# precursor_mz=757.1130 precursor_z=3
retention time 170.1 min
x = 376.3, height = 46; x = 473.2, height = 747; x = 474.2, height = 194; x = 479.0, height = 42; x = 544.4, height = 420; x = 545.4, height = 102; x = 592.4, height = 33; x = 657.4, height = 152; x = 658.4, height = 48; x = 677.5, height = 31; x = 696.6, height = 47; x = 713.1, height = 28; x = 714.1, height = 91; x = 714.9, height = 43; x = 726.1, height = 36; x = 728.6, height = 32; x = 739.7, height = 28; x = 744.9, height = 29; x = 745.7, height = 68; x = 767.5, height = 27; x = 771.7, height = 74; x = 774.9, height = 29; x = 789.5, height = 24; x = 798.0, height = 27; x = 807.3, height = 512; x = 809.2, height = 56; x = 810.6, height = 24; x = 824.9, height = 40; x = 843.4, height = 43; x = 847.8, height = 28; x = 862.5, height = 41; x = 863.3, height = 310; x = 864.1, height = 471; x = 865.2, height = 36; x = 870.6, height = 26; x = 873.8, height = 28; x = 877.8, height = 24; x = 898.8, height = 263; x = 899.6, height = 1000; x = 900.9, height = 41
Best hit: [+229.1629]-NAPAIIFIDEIDAIAPK[+229.1629] [confident, 99%]
Calculated mass: 2268.3135 Da; Precursor error: +1.6 ppm; Protein's organism: Paratrimastix pyriformis; Measured neutral mass: 2268.317 Da; Residues the ladder does not order: N1-I5, I6-I11
Identified fragments:
mz,ion
376.3,y1
473.2,y2
474.2,y2 M+1
544.4,y3
545.4,y3 M+1
696.6,b5
714.1,b11 2+
728.6,y5
807.3,b13 2+
843.4,y6
863.3,b14 2+
898.8,b15 2+

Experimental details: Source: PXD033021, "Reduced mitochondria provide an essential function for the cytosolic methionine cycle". Source species: Paratrimastix pyriformis. Conditions of this sample: material: cells; tmt channels: differential centrifugation subcellular fractions (LOPIT). Proteins were proteolysed with trypsin. Setup: Orbitrap Fusion, CID. Fragment tolerance: 0.5 m/z.